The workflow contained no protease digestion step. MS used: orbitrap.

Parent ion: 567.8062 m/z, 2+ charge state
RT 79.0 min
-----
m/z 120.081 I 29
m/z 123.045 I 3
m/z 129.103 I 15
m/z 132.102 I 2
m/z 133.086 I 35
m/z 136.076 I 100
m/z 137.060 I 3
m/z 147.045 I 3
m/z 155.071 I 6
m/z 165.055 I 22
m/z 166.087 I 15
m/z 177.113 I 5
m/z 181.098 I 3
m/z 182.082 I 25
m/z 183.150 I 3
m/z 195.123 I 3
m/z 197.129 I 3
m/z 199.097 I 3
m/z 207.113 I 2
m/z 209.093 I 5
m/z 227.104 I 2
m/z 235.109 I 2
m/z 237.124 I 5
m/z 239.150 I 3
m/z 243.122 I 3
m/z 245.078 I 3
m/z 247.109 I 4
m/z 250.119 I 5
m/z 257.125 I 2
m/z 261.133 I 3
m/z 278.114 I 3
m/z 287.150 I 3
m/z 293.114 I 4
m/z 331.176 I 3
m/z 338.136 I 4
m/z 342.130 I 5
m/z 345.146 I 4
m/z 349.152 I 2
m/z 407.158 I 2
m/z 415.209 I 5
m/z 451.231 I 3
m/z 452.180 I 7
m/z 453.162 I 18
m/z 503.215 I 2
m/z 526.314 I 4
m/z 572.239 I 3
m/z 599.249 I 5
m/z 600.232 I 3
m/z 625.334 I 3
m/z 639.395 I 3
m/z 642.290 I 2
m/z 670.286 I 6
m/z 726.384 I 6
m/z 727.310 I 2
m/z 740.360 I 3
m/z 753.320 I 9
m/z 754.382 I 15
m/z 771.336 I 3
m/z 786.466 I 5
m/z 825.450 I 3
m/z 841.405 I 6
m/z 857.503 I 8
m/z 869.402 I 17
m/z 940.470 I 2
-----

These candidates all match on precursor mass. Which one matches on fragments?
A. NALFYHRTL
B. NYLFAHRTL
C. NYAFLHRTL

Chosen: C (NYAFLHRTL).

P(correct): 99%
Ion assignments:
| m/z | ion |
|---|---|
| 132.102 | y1 |
| 526.314 | y4 |
| 639.395 | y5 |
| 786.466 | y6 |
| 857.503 | y7 |
| 278.114 | b2 |
| 349.152 | b3 |
| 250.119 | a2 |
| 120.081 | imm(F) |
| 136.076 | imm(Y) |